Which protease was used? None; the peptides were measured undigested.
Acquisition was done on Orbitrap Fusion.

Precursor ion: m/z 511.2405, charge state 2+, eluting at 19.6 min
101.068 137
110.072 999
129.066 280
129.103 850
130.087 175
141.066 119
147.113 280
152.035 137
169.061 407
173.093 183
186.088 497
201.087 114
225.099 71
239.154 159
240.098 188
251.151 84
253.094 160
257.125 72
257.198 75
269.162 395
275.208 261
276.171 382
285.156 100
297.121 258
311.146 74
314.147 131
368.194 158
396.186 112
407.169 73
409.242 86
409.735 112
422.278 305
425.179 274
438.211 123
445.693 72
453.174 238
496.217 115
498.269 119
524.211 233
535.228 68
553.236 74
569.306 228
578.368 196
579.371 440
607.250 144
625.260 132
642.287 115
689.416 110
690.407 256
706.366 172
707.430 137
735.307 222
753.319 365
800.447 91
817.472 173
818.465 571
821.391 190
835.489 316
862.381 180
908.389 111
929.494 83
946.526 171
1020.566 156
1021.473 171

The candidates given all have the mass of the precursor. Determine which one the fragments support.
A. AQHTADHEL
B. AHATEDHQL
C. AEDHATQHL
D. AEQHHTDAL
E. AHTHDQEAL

C
Matched b and y ions stand at 2 for A, 2 for B, 12 for C, 3 for D and 1 for E.

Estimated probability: 0.99
Identified fragments:
269.162 y2
498.269 y4
569.306 y5
285.156 y5^2+
706.366 y6
821.391 y7
201.087 b2
453.174 b4
524.211 b5
625.260 b6
753.319 b7
445.693 b8^2+
251.151 y2-H2O
607.250 b6-H2O
735.307 b7-H2O
173.093 a2
425.179 a4
496.217 a5
1021.473 precursor
438.211 internal HATQ
110.072 immonium H